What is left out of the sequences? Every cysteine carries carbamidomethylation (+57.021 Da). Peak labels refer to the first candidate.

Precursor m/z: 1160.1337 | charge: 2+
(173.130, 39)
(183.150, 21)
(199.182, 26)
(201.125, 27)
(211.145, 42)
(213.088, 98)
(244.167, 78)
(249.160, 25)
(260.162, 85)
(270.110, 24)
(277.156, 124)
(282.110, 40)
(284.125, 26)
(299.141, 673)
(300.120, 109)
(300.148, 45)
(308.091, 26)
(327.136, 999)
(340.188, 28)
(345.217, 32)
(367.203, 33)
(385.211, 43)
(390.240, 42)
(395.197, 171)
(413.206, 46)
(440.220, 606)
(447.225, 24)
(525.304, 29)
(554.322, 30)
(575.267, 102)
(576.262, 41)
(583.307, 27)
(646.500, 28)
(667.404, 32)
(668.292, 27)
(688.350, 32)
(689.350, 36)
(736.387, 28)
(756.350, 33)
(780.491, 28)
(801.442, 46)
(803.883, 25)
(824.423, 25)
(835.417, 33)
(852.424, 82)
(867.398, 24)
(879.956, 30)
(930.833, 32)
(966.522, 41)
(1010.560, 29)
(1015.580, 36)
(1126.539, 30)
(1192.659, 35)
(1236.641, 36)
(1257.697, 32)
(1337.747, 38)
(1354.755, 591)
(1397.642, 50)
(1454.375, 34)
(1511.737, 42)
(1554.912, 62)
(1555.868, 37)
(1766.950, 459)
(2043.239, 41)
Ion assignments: 244.17 y2 +PK, 345.22 y3 +T, 575.27 y5 +DD, 688.35 y6 +I, 801.44 y7 +L, 1015.58 y9 +TL, 1257.70 y11 +LE, 1354.76 y12 +P, 1766.95 y16, 327.14 b2 +YY, 440.22 b3 +L, 852.42 b7, 1337.75 y12-17, 299.14 a2, 824.42 a7, 173.13 int. SL-28, 183.15 int. LP-28, 201.13 int. SL, 211.15 int. LP, 213.09 int. PD, 249.16 int. YL-28, 277.16 int. YL, 282.11 int. PDS-18, 300.12 int. PDS, 340.19 int. PLE, 390.24 int. YLL, 413.21 int. LPDS, 554.32 int. PLETL, 667.40 int. PLETLL
Putative peptide: YYLLPDSLPLETLLIDDTPK
Certainty: almost certain
Lower-ranked matches: nothing close
Chemical formula: C109H171N21O34
Theoretical neutral mass: 2318.2297 Da
Error: +10.0 ppm
Intensity explained: 77%
Measured neutral mass: 2318.253 Da

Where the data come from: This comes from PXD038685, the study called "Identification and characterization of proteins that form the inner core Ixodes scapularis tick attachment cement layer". Organisms in this study: Ixodes scapularis and Oryctolagus cuniculus. Conditions of this sample: extract: urea protein extract, trypsin digest. Digestion of the proteins employed trypsin. The instrument used was Q Exactive HF.